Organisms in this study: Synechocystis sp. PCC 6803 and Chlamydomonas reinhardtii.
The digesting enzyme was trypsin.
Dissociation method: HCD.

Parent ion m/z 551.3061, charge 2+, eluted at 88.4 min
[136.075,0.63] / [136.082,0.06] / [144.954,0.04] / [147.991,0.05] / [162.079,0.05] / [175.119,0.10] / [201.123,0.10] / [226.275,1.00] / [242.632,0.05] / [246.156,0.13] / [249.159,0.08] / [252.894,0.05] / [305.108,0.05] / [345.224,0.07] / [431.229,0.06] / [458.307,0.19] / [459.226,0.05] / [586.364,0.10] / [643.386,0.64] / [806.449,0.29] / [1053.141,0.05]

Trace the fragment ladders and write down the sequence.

Given a precursor m/z of 551.3061 and a charge of 2+, the neutral mass equals 1100.598 Da.

Series: y; read from: C-terminus; start: water plus a proton (19.018):
y1 175.119: +156.101 = R
y2 246.156: +71.037 = A
y3 345.224: +99.068 = V
y4 458.307: +113.083 = L/I
y5 586.364: +128.057 = Q
y6 643.386: +57.022 = G
y7 806.449: +163.063 = Y
Spacing between the final y ion and MH+: 295.16 = a gap of unknown composition

What the steps support is [gap 295.16]YGQLVAR; they leave the rest open. Any L could be I.

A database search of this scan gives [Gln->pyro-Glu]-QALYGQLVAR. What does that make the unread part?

Gap 295.16 -> [Gln->pyro-Glu]-QAL (295.153)
Whole peptide: calculated 1100.598 Da, measured 1100.598.

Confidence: 0.99
Marked peaks: y1 (175.12), y2 (246.16), y3 (345.22), y4 (458.31), y5 (586.36), y6 (643.39), y7 (806.45), b4 (459.23), a4 (431.23), imm. Y (136.08)